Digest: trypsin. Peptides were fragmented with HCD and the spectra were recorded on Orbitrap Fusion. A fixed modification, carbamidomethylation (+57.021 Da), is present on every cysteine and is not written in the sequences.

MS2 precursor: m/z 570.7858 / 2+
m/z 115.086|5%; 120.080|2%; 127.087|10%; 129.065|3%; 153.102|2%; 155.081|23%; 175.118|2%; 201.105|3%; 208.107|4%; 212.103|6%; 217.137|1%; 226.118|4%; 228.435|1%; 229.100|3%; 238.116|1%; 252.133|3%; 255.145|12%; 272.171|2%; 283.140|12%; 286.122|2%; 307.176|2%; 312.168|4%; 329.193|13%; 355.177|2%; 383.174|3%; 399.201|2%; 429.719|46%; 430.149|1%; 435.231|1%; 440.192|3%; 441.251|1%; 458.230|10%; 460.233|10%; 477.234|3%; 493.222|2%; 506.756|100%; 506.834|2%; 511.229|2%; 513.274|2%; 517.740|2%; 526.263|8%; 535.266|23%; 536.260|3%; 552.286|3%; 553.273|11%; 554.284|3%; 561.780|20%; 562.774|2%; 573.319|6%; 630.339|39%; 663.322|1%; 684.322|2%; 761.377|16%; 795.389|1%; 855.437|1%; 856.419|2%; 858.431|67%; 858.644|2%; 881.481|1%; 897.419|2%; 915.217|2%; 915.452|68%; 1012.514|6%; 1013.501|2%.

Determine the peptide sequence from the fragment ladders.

Precursor neutral mass is 1139.557 Da (m/z 570.7858, charge state 2+).

y series | from C-terminus | start H2O + H+ (19.018):
y1 175.118: +156.100 = R
y2 272.171: +97.053 = P
y3 329.193: +57.022 = G
y4 460.233: +131.040 = M
y5 573.319: +113.086 = L/I
y6 630.339: +57.020 = G
y7 761.377: +131.038 = M
y8 858.431: +97.054 = P
y9 915.452: +57.021 = G
y10 1012.514: +97.062 = P
The last y ion falls 128.05 short of MH+, which corresponds to possibly Q, or A + G

b series, read from the N-terminus, starting from a proton (1.007):
b? 129.065: +128.058 = possibly Q, or A + G
b? 226.118: +97.053 = P
b? 283.140: +57.022 = G
b? 511.229: +228.089 = possibly M + P, or N + N

Together the steps give <128.058>PGPMGLMGPR, with each open stretch written as its mass. L stands for leucine or isoleucine, which have the same mass.

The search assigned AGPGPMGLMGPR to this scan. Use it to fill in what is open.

The gap of 128.058 is AG, calculated 128.059.
Peptide mass: 1139.558 Da (calculated).

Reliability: 99%
Fragment matches: y10^2 at 506.756, y9 at 915.452, y8 at 858.431, y8^2 at 429.719, y6 at 630.339, y11^2 at 535.266, int(GP) at 155.081, precursor-H2O^2 at 561.780, y7 at 761.377, y3 at 329.193, b4 at 283.140, y2-NH3 at 255.145, y4 at 460.233, int(GP-CO) at 127.087, y9^2 at 458.230, y10 at 1012.514, y5 at 573.319, int(GPG) at 212.103, b3 at 226.118, y3-NH3 at 312.168, b3-H2O at 208.107, int(PGPMG) at 440.192, int(PGPM) at 383.174, int(PM) at 229.100, int(PGP) at 252.133, b2 at 129.065, int(PM-CO) at 201.105, y2 at 272.171, y1 at 175.118, b6-H2O at 493.222, b6 at 511.229, int(GPM) at 286.122, b8-H2O at 663.322